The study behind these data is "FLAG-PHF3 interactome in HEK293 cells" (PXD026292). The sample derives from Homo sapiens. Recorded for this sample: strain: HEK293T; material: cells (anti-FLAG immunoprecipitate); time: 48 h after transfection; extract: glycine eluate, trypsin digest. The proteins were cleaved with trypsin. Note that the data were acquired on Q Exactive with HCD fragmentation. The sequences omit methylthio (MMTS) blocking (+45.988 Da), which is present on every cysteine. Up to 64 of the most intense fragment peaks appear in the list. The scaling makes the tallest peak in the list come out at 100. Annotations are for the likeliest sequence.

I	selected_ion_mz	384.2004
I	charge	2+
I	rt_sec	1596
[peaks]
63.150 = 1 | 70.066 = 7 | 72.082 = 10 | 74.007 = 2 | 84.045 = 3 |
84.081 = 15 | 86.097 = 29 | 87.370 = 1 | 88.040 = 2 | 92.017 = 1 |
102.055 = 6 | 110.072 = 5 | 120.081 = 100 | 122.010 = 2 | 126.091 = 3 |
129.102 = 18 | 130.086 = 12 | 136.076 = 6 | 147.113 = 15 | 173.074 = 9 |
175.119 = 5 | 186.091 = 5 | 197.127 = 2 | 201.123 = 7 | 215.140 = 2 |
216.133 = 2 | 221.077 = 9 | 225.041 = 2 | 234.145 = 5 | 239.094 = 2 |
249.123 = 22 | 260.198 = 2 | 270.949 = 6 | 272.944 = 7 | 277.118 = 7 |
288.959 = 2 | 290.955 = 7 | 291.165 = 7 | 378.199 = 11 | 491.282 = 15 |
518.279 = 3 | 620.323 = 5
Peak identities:
- 147.113: y1
- 234.145: y2
- 291.165: y3
- 378.199: y4
- 491.282: y5
- 620.323: y6
- 277.118: b2
- 129.102: y1-H2O
- 130.086: y1-NH3
- 216.133: y2-H2O
- 249.123: a2
- 201.123: internal-LS
- 84.045: imm. E-H2O
- 84.081: imm. K-NH3
- 86.097: imm. L/I
- 102.055: imm. E
- 120.081: imm. F
Best hit: FELSGSK [0.99]
Modifications: none | Elemental formula: C34H54N8O12 | Monoisotopic mass: 766.3861 Da | Mass error: +0.2 ppm | Intensity explained: 73% | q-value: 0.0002 | Source protein: MAX gene-associated protein (MGA, Q8IWI9) | Location: 2140-2146 | Protein's organism: Homo sapiens | Observed mass: 766.386 Da | Residues whose order the peaks leave open: none